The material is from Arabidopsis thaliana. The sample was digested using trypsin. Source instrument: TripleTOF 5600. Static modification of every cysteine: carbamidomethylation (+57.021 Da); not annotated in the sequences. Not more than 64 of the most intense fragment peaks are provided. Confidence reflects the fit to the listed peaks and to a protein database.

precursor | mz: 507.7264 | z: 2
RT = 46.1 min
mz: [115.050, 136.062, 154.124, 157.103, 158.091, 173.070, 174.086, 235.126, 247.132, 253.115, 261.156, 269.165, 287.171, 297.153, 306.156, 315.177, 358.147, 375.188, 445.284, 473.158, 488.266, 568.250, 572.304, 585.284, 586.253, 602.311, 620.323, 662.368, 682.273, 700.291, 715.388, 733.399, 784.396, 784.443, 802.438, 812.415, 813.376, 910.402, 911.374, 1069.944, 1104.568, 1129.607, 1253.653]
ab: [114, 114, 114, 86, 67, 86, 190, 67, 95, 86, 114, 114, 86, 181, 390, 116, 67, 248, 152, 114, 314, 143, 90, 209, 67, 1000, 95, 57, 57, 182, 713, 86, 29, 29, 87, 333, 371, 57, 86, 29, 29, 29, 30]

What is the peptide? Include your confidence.
NSLNIS[Phospho]MR 0.99

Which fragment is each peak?
y2: 306.156
y3: 473.158
y4: 586.253
y5: 700.291
y6: 813.376
y1-NH3: 158.091
y3-H3PO4: 375.188
y4-H3PO4: 488.266
y5-H3PO4: 602.311
y5-H2O: 682.273
y6-H3PO4: 715.388
y7-H3PO4: 802.438
b3-H2O: 297.153
a2: 174.086
a3: 287.171

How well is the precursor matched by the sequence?
Against the calculated m/z of 507.7255, the error is +1.7 ppm.